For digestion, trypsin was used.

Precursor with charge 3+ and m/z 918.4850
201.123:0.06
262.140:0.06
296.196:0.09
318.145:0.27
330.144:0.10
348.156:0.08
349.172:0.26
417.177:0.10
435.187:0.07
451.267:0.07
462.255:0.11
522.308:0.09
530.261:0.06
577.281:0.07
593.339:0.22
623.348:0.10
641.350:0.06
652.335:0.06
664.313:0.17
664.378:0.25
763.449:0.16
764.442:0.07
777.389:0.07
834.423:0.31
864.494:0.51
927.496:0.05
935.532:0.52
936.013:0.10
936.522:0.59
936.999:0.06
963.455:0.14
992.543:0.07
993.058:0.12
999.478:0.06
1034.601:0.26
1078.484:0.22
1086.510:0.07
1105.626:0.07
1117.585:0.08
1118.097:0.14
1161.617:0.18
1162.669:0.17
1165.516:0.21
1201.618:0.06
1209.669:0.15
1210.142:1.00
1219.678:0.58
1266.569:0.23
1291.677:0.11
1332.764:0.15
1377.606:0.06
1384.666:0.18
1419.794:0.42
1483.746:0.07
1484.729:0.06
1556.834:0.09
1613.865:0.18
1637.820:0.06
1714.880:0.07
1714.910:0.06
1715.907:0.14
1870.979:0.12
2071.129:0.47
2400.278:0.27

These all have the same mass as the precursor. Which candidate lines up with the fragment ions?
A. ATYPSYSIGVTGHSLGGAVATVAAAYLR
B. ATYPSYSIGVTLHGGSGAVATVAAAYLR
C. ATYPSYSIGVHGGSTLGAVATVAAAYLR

Candidate A, ATYPSYSIGVTGHSLGGAVATVAAAYLR.

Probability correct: 0.99
Peak labels: [(451.267, "y3"), (522.308, "y4"), (593.339, "y5"), (664.378, "y6"), (763.449, "y7"), (864.494, "y8"), (935.532, "y9"), (1034.601, "y10"), (1105.626, "y11"), (1162.669, "y12"), (1219.678, "y13"), (1332.764, "y14"), (1419.794, "y15"), (1556.834, "y16"), (1613.865, "y17"), (1714.910, "y18"), (1870.979, "y20"), (936.013, "y20++"), (992.543, "y21++"), (2071.129, "y22"), (1117.585, "y23++"), (927.496, "y20-NH3++"), (2400.278, "y25-H2O"), (318.145, "b3-H2O"), (201.123, "int. SI"), (330.144, "int. YPS-H2O"), (348.156, "int. YPS"), (435.187, "int. PSYS")]